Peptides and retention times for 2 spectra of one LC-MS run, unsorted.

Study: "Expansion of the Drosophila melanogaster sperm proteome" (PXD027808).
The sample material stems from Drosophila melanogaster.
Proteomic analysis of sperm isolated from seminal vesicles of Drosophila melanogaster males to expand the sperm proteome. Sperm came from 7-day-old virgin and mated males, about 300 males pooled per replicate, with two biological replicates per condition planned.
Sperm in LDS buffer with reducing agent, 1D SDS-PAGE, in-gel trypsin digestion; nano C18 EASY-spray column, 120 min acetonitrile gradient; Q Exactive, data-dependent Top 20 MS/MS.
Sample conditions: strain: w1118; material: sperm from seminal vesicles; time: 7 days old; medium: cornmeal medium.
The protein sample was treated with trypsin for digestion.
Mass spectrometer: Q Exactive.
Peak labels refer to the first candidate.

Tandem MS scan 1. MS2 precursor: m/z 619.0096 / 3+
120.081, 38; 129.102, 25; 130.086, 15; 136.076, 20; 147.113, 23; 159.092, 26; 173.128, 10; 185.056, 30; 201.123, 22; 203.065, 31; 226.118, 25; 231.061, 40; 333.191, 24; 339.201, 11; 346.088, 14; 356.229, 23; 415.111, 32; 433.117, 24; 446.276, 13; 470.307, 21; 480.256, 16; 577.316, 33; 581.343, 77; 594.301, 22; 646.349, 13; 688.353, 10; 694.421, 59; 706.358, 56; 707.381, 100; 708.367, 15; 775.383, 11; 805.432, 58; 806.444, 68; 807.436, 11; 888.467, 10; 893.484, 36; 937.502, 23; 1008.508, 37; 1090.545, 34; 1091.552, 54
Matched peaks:
147.113	y1
446.276	y3
577.316	y4
706.358	y5
805.432	y6
1090.545	y9
807.436	y14²⁺
356.229	b3
581.343	b5
694.421	b6
937.502	b9
129.102	y1-H2O
130.086	y1-NH3
688.353	y5-H2O
339.201	b3-NH3
159.092	imm W
Sequence: KINPQLAN(deam)GLVEMWLK
Confidence: high, 95%
RT: 85.3 min

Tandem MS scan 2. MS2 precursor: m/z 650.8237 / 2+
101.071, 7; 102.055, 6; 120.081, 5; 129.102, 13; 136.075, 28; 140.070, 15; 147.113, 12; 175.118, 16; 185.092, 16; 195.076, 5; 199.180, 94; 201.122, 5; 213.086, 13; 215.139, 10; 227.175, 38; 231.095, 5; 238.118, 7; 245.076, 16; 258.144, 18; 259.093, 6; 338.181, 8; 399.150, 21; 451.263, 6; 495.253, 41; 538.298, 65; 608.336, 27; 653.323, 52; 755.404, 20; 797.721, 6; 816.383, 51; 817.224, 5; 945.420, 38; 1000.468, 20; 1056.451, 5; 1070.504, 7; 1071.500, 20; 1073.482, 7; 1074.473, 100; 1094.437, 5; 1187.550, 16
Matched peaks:
175.118	y1
338.181	y2
451.263	y3
538.298	y4
653.323	y5
816.383	y6
945.420	y7
1074.473	y8
1187.550	y9
227.175	b2
1056.451	y8-H2O
199.180	a2
201.122	SI internal
231.095	EE-CO internal
259.093	EE internal
102.055	imm E
136.075	imm Y
Sequence: ILEEYN(deam)SIYR
Confidence: very high, 99%
RT: 58.1 min